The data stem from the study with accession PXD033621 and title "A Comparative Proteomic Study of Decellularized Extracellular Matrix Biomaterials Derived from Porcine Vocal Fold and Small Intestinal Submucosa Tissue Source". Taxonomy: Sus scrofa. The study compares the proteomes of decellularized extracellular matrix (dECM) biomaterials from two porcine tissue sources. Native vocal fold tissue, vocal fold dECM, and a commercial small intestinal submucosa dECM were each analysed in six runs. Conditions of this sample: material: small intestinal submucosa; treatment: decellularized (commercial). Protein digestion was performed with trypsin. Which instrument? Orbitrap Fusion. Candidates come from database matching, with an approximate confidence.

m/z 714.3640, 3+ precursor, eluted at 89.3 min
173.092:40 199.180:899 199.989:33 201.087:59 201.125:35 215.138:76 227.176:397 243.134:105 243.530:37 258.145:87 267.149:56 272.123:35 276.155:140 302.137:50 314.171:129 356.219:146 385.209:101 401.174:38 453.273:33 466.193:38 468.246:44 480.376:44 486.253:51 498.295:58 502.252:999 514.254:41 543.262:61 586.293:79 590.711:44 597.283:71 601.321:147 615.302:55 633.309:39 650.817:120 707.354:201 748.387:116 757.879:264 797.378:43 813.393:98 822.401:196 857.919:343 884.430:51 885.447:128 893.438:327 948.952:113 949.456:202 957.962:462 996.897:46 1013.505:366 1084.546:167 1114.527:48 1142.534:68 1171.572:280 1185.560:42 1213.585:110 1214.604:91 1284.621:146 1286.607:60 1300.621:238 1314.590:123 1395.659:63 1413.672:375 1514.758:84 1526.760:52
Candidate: ILEAAETLESAGAHFVPEEK (prob. 99%)
Calculated monoisotopic mass: 2140.0688 Da | Share of listed intensity explained: 79% | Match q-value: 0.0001 | Stretches of unproven order: G12-A13, P17-E18, E19-K20
Annotation: 173.09 (EA-CO internal); 199.18 (a2+); 201.09 (EA internal); 215.14 (TL internal); 227.18 (b2+); 243.13 (LE internal); 258.15 (y2-H2O+); 272.12 (EAA internal); 276.16 (y2+); 302.14 (AET internal); 314.17 (LEA internal); 356.22 (b3+); 385.21 (LEAA internal); 498.30 (b5+); 502.25 (y4+); 586.29 (y11++); 601.32 (y5+); 650.82 (y12++); 707.35 (y13++); 748.39 (y6+); 757.88 (y14++); 813.39 (y15-H2O++); 822.40 (y15++); 857.92 (y16++); 884.43 (y17-H2O++); 885.45 (y7+); 893.44 (y17++); 948.95 (y18-H2O++); 949.46 (y18-NH3++); 957.96 (y18++); 1013.51 (y9+); 1084.55 (y10+); 1171.57 (y11+); 1300.62 (y12+); 1514.76 (y14+)